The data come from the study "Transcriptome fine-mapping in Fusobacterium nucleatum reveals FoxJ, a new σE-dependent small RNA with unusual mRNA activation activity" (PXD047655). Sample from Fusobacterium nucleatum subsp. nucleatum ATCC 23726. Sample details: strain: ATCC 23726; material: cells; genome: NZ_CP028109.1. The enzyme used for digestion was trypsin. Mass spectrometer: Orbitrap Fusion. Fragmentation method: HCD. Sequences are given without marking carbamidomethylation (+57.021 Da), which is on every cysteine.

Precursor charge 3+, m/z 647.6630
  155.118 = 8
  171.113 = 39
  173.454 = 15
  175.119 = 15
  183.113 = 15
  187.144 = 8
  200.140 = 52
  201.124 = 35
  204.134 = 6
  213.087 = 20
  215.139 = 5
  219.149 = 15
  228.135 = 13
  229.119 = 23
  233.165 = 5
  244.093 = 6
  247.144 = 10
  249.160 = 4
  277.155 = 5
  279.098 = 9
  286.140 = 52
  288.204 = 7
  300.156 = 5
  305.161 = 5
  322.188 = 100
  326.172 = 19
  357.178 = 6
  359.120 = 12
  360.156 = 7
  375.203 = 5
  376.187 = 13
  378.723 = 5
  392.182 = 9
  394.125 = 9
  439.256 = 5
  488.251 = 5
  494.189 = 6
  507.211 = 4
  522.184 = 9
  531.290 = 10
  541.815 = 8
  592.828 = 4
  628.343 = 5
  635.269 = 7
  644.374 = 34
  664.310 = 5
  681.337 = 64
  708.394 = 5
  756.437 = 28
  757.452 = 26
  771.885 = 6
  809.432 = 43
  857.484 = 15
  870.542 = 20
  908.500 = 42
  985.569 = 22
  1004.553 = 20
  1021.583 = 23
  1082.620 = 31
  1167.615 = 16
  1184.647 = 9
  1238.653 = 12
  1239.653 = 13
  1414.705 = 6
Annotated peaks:
- b2, 171.113
- y1, 175.119
- internal-LD-CO, 201.124
- internal-LD, 229.119
- internal-GAD, 244.093
- internal-YL-CO, 249.160
- internal-YL, 277.155
- internal-DY, 279.098
- b3, 286.140
- y2-NH3, 305.161
- y2, 322.188
- internal-DLGA, 357.178
- internal-GADD, 359.120
- internal-PFD, 360.156
- internal-DYL, 392.182
- internal-DDY, 394.125
- internal-KPFD, 488.251
- internal-DDYL, 507.211
- y9++, 592.828
- y5-NH3, 664.310
- y5, 681.337
- y13++, 771.885
- y6, 809.432
- y7, 908.500
- y8-NH3, 1004.553
- y8, 1021.583
- y9-NH3, 1167.615
- y9, 1184.647
- y11, 1414.705
Best candidate: GLDLGADDYLVKPFDFR [confident]
Molecular formula: C90H133N21O27; Theoretical neutral mass: 1939.9680 Da; Error: -0.4 ppm; Share of listed intensity explained: 55%; Cleavages seen: 11 of 16; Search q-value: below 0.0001; Residues the ladder does not order: G1-L2, G5-A6, P13-D15